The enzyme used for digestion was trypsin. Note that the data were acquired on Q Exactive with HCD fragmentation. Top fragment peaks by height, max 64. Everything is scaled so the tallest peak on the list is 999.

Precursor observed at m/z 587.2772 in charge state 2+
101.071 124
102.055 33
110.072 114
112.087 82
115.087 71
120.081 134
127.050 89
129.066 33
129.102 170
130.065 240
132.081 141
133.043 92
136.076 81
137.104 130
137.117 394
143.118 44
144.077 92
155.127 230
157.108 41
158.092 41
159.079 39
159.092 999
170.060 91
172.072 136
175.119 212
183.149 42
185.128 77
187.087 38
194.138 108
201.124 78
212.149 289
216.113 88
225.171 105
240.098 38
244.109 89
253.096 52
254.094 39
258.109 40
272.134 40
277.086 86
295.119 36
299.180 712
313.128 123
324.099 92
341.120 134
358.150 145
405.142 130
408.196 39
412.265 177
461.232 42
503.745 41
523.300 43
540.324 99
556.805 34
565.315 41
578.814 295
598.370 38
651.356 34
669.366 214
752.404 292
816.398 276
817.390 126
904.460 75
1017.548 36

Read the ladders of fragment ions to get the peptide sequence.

At charge 2+, a precursor m/z of 587.2772 gives a neutral mass of 1172.540 Da.

From a start of water plus a proton (19.018), the y ions read from the C-terminal end:
y1 155.127: +136.109 = K(+8.01)
y2 212.149: +57.022 = G
y3 299.180: +87.031 = S
y4 412.265: +113.085 = L/I
y5 540.324: +128.059 = Q
y6 669.366: +129.042 = E
y7 816.398: +147.032 = M(+15.99)
Remaining mass between the last y ion and MH+: 357.15 = an unassigned stretch

The b series is read from the N-terminus and starts from a proton (1.007):
b2 172.072: +171.065 = perhaps G + N (order unknown)
b3 358.150: +186.078 = W

Combined: [171.065]WM[+15.9949]EQLSGK[+8.0142]. These steps give only the mass of each gap. L = Leu or Ile.

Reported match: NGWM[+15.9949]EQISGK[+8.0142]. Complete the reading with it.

- NG: calculated 171.064, observed 171.065
Whole peptide: calculated 1172.538 Da, measured 1172.540.

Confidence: 0.99
Peaks accounted for: [(155.13, "y1"), (212.15, "y2"), (299.18, "y3"), (412.27, "y4"), (540.32, "y5"), (669.37, "y6"), (816.40, "y7"), (172.07, "b2"), (358.15, "b3"), (137.12, "y1-H2O"), (194.14, "y2-H2O"), (523.30, "y5-NH3"), (651.36, "y6-H2O"), (752.40, "y7-CH4SO"), (341.12, "b3-NH3"), (144.08, "a2"), (201.12, "internal IS"), (216.11, "internal GW-CO"), (240.10, "internal EQ-H2O"), (244.11, "internal GW"), (258.11, "internal EQ"), (277.09, "internal M[+15.9949]E"), (405.14, "internal M[+15.9949]EQ"), (101.07, "Q immonium"), (102.06, "E immonium"), (159.09, "W immonium")]